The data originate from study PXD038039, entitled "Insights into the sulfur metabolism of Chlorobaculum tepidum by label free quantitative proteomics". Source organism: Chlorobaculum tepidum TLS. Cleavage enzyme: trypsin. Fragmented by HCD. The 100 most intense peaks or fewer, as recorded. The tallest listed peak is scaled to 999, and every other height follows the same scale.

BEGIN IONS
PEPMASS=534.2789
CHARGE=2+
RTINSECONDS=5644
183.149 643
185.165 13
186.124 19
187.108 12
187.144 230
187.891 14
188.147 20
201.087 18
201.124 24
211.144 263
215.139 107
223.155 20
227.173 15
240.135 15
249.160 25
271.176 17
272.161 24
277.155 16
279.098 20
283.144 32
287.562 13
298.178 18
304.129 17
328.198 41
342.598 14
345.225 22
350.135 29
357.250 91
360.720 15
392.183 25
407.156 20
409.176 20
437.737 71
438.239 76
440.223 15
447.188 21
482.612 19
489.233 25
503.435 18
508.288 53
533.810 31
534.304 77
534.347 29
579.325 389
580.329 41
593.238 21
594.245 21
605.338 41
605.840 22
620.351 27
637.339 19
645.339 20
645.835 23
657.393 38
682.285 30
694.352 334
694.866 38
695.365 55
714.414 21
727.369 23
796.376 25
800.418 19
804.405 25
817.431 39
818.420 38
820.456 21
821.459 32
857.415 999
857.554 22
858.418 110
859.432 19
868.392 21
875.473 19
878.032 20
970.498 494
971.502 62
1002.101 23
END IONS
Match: PLYDAYGIR
Estimated probability: 0.99
Monoisotopic mass: 1066.5447 Da; Protein match: Aspartate-semialdehyde dehydrogenase (asd, Q8KB62); Protein positions: 147-155; Species: Chlorobaculum tepidum; Observed mass: 1066.543 Da
Interpreted peaks: {"345.225": "y3+", "508.288": "y4+", "579.325": "y5+", "694.352": "y6+", "857.415": "y7+", "970.498": "y8+", "211.144": "b2+", "489.233": "b4+", "271.176": "y2-NH3+", "328.198": "y3-NH3+", "183.149": "a2+", "249.160": "int LY-CO", "277.155": "int LY", "279.098": "int YD", "350.135": "int YDA", "392.183": "int LYD", "407.156": "int DAYG", "580.329": "y5+ M+1", "858.418": "y7+ M+1", "971.502": "y8+ M+1"}